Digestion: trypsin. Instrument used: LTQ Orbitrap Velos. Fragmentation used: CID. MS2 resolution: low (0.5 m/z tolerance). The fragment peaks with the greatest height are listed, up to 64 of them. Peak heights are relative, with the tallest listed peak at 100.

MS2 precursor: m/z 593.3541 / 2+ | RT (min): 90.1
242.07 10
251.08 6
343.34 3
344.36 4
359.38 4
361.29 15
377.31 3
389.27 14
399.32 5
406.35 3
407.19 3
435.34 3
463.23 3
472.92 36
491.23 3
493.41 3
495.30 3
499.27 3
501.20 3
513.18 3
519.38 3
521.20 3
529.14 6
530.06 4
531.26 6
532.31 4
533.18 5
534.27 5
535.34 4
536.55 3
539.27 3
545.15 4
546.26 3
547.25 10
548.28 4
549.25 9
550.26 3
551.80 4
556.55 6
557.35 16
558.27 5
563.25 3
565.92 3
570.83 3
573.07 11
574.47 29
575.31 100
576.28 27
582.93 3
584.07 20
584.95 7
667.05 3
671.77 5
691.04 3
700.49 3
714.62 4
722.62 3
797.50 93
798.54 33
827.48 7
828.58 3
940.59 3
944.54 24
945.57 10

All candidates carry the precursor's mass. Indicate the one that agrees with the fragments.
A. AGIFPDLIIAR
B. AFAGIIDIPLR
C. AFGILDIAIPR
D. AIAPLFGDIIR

A, i.e. AGIFPDLIIAR. b and y ion matches: 14 for A, 2 for B, 4 for C and 3 for D.

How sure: high, 99%
Fragment assignments:
b(3) 242.07
y(3) 359.38
a(4) 361.29
b(4) 389.27
y(8)(2+) 472.92
y(6) 700.49
y(7) 797.50
y(7)+i 798.54
b(8) 827.48
b(8)+i 828.58
b(9) 940.59
y(8) 944.54
y(8)+i 945.57